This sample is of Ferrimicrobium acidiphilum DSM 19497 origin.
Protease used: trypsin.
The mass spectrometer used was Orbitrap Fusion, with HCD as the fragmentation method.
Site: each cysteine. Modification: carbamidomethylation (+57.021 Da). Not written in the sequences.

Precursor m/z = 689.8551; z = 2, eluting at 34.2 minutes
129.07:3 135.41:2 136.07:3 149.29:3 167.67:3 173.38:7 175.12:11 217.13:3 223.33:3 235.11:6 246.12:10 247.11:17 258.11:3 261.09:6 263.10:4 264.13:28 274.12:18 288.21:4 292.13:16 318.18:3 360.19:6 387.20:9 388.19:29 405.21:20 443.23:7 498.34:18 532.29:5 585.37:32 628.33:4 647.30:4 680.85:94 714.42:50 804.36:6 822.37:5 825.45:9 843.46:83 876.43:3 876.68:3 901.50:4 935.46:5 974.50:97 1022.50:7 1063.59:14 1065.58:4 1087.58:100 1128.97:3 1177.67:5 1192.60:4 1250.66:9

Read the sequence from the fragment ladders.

Neutral precursor mass: 1377.696 Da, from m/z 689.8551 at charge 2+.

y series read C-terminus first; origin at water plus a proton (19.018):
y1 175.12: +156.10 = R
y2 288.21: +113.09 = L/I
y4 498.34: +210.13 = a mass that would fit L/I + P
y5 585.37: +87.03 = S
y6 714.42: +129.05 = E
y7 843.46: +129.04 = E
y8 974.50: +131.04 = M
y9 1087.58: +113.08 = L/I
y10 1250.66: +163.08 = Y
End of the y ladder to MH+: 128.04 = Q

b series from the N-terminal end, starting value H+ (1.007):
b2 292.13: +291.12 = a mass that would fit Q + Y
b3 405.21: +113.08 = L/I

The steps fix QYLMEES(210.13 Da)LR, where a mass stands for residues that they leave open. Any L could be I.

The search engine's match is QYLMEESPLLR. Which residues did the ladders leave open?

210.13: PL, 210.137 by calculation
The peptide's calculated mass is 1377.696 Da.

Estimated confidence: 0.99
Marked peaks: y1 175.12, y2 288.21, y4 498.34, y5 585.37, y6 714.42, y7 843.46, y8 974.50, y9 1087.58, y10 1250.66, b2 292.13, b3 405.21, y7-H2O 825.45, b2-H2O 274.12, b3-H2O 387.20, b3-NH3 388.19, a2 264.13, prec-H2O^2 680.85, internal ME 261.09, immonium Y 136.07